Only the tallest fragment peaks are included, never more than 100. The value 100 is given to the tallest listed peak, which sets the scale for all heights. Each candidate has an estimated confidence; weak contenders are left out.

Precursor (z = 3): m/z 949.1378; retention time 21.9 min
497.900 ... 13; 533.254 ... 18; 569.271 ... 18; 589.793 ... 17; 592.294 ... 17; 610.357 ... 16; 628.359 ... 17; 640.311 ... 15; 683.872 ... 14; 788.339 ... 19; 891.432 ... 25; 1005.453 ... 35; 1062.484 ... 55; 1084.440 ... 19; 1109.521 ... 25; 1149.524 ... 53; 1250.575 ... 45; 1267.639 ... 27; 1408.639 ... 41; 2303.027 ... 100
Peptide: EKLASVPSGGGGGVAVASATSGGGGGGGASAAESK
Reliability: 90%
Chemical formula: C115H193N37O47
Calculated mass: 2844.3850 Da
Error: +2.3 ppm
Share of listed intensity explained: 63%
Cleavages seen: 10 of 34
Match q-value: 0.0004
Protein match: Large ribosomal subunit protein P2y (RPP2B, Q9SLF7)
Protein's organism: Arabidopsis thaliana
Neutral mass: 2844.392 Da
Residues whose order the peaks leave open: E1-V6, P7-A15, S18-A19, G25-A29, S30-K35
Fragment matches: y6 592.294 | b6-H2O 610.357 | b6 628.359 | b16^2+ 683.872 | y11 891.432 | y13 1005.453 | y14 1062.484 | y29^2+ 1109.521 | y15 1149.524 | y16 1250.575 | b15 1267.639 | y18 1408.639

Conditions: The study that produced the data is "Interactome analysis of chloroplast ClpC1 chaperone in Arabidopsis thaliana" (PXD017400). The sample was prepared from Arabidopsis thaliana. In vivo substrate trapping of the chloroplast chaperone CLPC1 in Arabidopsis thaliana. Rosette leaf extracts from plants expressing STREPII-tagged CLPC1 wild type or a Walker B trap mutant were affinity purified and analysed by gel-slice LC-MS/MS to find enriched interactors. Strep-Tactin XT affinity purification, SDS-PAGE, 6 gel slices per lane, in-gel trypsin digestion, nanoLC C18 100 min gradient, Q Exactive data-dependent MS/MS. Sample details: material: rosette leaf, StrepTactin affinity eluate. For digestion, trypsin was used. Spectra were acquired on Q Exactive.